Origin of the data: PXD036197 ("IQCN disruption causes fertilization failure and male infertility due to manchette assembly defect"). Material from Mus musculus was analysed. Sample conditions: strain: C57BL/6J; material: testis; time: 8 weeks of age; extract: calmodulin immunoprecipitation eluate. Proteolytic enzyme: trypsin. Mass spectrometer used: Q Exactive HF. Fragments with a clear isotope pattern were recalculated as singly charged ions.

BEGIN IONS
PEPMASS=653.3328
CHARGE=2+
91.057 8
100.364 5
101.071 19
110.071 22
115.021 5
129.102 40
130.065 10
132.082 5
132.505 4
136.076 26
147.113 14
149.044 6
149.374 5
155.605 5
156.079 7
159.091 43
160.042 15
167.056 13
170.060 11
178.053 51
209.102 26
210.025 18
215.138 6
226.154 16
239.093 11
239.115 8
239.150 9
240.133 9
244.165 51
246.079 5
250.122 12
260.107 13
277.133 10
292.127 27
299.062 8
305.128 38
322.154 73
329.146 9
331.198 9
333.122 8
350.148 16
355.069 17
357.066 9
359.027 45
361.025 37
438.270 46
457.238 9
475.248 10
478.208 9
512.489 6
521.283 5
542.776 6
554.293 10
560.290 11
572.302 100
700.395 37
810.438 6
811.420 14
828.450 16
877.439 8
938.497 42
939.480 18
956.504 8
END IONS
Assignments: 147.113 is y1 +K | 244.165 is y2 +P | 331.198 is y3 +S | 475.248 is y5 +GS | 572.302 is y6 +P | 700.395 is y7 +K | 828.450 is y8 +Q | 956.504 is y9 +Q | 560.290 is y10^2+ +Y | 350.148 is b2 +WY | 478.208 is b3 +Q | 129.102 is y1-H2O | 226.154 is y2-H2O | 457.238 is y5-H2O | 554.293 is y6-H2O | 810.438 is y8-H2O | 811.420 is y8-NH3 | 938.497 is y9-H2O | 939.480 is y9-NH3 | 322.154 is a2 | 292.127 is internal-YQ | 329.146 is internal-PGSS | 101.071 is imm. Q | 136.076 is imm. Y | 159.091 is imm. W
Likeliest peptide: WYQQKPGSSPK
Reliability: confident, 99%
Precursor mass error: -0.2 ppm; Bond coverage: 9 of 10; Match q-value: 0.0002; Precursor neutral mass: 1304.651 Da; Residues the ladder does not order: G7-S8